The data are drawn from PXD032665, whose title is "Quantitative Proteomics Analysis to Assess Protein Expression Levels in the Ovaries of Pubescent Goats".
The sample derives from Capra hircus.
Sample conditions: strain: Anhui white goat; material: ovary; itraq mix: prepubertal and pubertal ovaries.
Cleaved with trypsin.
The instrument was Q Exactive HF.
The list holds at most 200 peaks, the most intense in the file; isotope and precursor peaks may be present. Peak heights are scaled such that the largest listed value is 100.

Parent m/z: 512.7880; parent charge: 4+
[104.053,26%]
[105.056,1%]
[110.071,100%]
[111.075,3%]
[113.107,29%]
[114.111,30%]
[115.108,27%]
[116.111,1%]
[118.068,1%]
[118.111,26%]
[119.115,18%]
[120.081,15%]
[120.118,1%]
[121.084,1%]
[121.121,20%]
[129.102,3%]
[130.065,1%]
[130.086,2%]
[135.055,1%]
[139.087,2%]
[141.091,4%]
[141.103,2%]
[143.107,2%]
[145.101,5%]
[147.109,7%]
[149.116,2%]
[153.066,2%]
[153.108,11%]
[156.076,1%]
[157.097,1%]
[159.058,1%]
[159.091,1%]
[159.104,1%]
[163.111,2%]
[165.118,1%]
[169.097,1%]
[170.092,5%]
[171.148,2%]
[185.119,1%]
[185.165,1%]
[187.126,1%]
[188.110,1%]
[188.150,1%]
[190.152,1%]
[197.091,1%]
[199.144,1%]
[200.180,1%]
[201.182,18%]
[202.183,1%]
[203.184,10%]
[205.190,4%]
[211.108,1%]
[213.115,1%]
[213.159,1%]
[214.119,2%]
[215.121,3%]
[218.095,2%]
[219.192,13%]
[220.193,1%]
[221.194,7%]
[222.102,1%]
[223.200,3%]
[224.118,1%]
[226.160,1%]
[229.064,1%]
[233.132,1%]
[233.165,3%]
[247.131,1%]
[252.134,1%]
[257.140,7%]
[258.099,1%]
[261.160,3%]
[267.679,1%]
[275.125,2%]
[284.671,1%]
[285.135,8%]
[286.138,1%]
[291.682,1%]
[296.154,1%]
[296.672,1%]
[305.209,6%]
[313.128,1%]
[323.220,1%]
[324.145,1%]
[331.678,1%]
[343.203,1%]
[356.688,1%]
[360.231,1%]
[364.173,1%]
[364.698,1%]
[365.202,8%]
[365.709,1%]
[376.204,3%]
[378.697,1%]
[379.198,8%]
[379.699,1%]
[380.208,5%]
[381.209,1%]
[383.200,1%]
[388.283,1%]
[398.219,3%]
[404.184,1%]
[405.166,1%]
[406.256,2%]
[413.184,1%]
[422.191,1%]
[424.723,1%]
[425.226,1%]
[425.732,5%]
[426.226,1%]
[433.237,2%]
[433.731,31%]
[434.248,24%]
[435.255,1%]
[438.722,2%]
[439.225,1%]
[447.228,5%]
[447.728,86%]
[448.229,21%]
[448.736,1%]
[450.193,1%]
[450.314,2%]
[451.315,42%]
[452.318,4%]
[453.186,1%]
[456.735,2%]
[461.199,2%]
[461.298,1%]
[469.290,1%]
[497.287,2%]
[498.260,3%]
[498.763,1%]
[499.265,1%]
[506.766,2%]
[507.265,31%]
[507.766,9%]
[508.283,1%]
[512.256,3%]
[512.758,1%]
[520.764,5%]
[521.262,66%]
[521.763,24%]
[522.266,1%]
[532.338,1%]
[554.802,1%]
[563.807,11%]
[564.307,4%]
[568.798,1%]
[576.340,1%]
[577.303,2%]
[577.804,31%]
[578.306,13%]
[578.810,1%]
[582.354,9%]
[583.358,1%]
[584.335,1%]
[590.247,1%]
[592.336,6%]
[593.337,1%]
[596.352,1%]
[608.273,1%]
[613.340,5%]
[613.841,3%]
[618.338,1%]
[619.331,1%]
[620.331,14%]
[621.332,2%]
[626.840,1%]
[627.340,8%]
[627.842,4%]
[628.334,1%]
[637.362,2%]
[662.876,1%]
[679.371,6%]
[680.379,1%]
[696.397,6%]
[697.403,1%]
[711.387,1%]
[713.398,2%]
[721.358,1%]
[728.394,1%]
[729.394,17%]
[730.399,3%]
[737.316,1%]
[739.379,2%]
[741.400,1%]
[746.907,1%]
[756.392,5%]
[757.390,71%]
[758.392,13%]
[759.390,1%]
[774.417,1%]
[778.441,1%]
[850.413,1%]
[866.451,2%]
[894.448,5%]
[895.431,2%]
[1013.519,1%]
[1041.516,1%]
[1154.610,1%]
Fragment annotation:
mz,ion
451.315,y1 +K(+304.21)
226.160,y1^2+
582.354,y2 +M
291.682,y2^2+
696.397,y3 +N
620.331,b2 +(+304.21)-EW
757.390,b3 +H
379.198,b3^2+
894.448,b4 +H
447.728,b4^2+
1041.516,b5 +F
521.262,b5^2+
577.804,b6^2+ +L
627.340,b7^2+ +V
679.371,y3-17
778.441,y4-17
739.379,b3-18
438.722,b4-18^2+
568.798,b6-18^2+
406.256,a1
592.336,a2
729.394,a3
866.451,a4
1013.519,a5
508.283,precursor-18^4+
171.148,VV-28 internal
185.165,LV-28 internal
199.144,VV internal
213.159,LV internal
214.119,VN internal
233.165,FL-28 internal
247.131,HH-28 internal
257.140,HF-28 internal
261.160,FL internal
275.125,HH internal
285.135,HF internal
324.145,WH internal
398.219,HFL internal
422.191,HHF internal
461.199,WHH internal
497.287,HFLV internal
608.273,WHHF internal
104.053,imm M
110.071,imm H
159.091,imm W
305.209,cleaved tag
113.107,reporter ion
114.111,reporter ion
115.108,reporter ion
116.111,reporter ion
118.111,reporter ion
119.115,reporter ion
120.118,reporter ion
121.121,reporter ion
105.056,imm M iso1
111.075,imm H iso1
286.138,HF internal iso1
379.699,b3^2+ iso1
439.225,b4-18^2+ iso1
448.229,b4^2+ iso1
452.318,y1 iso1
521.763,b5^2+ iso1
522.266,b5^2+ iso2
578.306,b6^2+ iso1
578.810,b6^2+ iso2
583.358,y2 iso1
593.337,a2 iso1
621.332,b2 iso1
627.842,b7^2+ iso1
680.379,y3-17 iso1
697.403,y3 iso1
730.399,a3 iso1
758.392,b3 iso1
759.390,b3 iso2
Best match: (+304.21)-EWHHFLVVNMK(+304.21)
Chance of being right: 99%
Calculated monoisotopic mass: 2047.1287 Da | Share of listed intensity explained: 69% | Order taken from the database: E1-W2